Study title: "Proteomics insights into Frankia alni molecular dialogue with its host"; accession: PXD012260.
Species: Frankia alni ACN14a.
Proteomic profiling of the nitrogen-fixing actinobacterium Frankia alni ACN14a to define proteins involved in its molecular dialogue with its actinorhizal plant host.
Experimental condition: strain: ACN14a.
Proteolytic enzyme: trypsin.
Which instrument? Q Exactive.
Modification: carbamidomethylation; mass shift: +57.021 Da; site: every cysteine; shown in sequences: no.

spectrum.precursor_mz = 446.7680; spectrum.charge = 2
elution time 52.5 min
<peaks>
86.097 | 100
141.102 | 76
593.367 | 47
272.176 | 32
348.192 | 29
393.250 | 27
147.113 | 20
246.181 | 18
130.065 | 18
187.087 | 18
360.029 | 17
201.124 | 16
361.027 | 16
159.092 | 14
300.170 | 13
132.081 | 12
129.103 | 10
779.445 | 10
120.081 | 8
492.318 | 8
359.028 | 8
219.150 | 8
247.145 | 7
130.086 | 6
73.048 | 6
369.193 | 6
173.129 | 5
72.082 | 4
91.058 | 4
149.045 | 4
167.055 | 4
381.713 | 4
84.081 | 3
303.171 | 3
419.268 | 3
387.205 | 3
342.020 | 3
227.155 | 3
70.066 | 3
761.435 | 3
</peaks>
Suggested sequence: LWTVFVK (confidence 99%)
Mods: none | Molecular formula: C46H69N9O9 | Calculated monoisotopic mass: 891.5218 Da | Precursor error: -0.4 ppm | Share of listed intensity explained: 67% | Cleavages seen: 6 of 6 | Protein: Succinate--CoA ligase [ADP-forming] subunit beta (sucC, Q0RRK0) | Organism: Frankia alni | Neutral mass: 891.521 Da
Assignments: y(1) +K at 147.113, y(2) +V at 246.181, y(3) +F at 393.250, y(4) +V at 492.318, y(5) +T at 593.367, y(6) +W at 779.445, b(2) +LW at 300.170, y(1)-H2O at 129.103, y(1)-NH3 at 130.086, y(6)-H2O at 761.435, y(6)-NH3 2+ at 381.713, a(2) at 272.176, internal TV-CO at 173.129, internal TV at 201.124, internal VF-CO at 219.150, internal VF at 247.145, internal TVF at 348.192, internal WTV-H2O at 369.193, internal WTV at 387.205, imm V at 72.082, imm K-NH3 at 84.081, imm L/I at 86.097, imm F at 120.081, imm W at 159.092